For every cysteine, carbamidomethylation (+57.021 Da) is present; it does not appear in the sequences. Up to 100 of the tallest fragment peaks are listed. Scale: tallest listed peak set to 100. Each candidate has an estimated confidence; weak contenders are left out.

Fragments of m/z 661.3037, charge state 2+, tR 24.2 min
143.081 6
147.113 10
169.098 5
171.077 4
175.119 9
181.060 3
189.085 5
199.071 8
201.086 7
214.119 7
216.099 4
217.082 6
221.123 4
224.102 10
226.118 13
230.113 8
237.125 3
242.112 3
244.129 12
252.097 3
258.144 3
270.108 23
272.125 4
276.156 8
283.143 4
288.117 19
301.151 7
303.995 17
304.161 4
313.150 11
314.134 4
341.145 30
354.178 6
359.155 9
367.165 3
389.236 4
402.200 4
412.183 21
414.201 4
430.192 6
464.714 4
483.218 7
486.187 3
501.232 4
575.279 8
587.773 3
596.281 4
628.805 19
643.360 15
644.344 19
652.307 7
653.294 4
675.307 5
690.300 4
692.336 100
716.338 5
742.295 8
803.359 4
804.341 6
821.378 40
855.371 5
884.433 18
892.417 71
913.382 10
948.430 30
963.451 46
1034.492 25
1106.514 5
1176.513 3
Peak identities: 175.119 -> y_1 +R, 304.161 -> y_2 +E, 692.336 -> y_5 +PYQ, 821.378 -> y_6 +E, 892.417 -> y_7 +A, 963.451 -> y_8 +A, 1034.492 -> y_9 +A, 217.082 -> b_2 +ES, 288.117 -> b_3 +A, 359.155 -> b_4 +A, 430.192 -> b_5 +A, 501.232 -> b_6 +A, 675.307 -> y_5-NH3, 587.773 -> y_11-H2O^2+, 199.071 -> b_2-H2O, 270.108 -> b_3-H2O, 341.145 -> b_4-H2O, 412.183 -> b_5-H2O, 483.218 -> b_6-H2O, 189.085 -> a_2, 402.200 -> a_5, 143.081 -> AA internal, 201.086 -> AE internal, 214.119 -> AAA internal, 230.113 -> SAA internal, 272.125 -> AAE internal, 301.151 -> SAAA internal
Potential peptides: {"ESAAAAEPYQER": 0.99}
Mods: none | Precursor mass error: -1.3 ppm | Share of listed intensity explained: 60% | Backbone bonds with an ion: 8 of 11 | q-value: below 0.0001 | Source protein: Synemin (SYNM, E1BIS6) | Stretches of unproven order: E1-S2, P8-Q10

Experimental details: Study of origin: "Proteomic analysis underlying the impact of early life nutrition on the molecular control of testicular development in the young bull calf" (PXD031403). The sample was taken from Bos taurus. The sample: material: testes parenchyma. The proteins had been digested by trypsin. Instrument and fragmentation method: Q Exactive, HCD.